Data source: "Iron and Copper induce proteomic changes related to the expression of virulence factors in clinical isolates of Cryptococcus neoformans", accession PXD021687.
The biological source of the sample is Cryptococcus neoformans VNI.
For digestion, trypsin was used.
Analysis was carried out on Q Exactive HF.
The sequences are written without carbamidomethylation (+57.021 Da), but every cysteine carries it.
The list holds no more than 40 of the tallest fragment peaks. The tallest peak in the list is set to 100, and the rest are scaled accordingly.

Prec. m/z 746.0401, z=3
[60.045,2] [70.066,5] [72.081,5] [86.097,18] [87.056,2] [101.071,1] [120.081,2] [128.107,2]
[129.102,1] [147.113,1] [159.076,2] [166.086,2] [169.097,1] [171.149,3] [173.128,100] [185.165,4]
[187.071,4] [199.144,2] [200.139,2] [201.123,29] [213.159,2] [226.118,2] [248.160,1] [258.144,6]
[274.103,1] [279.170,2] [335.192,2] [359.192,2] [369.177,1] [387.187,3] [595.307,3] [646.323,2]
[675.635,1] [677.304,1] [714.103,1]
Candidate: SIGESGQFHLQPVNFPYSTK
Match confidence: fairly high
Lower-ranked matches: none
PTMs: none
Calculated monoisotopic mass: 2235.0960 Da
Error: +1.1 ppm
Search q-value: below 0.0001
Source protein: Acetyl-CoA carboxylase/biotin carboxylase (CNAG_05759, J9VTZ1)
Organism: Cryptococcus neoformans
Residues whose order the peaks leave open: S1-I2, S5-F15, P16-Y17
Identified fragments:
- 173.128: a2
- 201.123: b2
- 86.097: imm(L/I)
- 258.144: b3
- 72.081: imm(V)
- 70.066: imm(P)
- 187.071: int GE
- 595.307: y5
- 387.187: b4
- 120.081: imm(F)
- 60.045: a1
- 359.192: a4
- 159.076: int GE-CO
- 87.056: imm(N)
- 335.192: y3
- 226.118: int QP
- 101.071: imm(Q)
- 129.102: y1-H2O
- 147.113: y1
- 274.103: int GES
- 369.177: b4-H2O
- 248.160: y2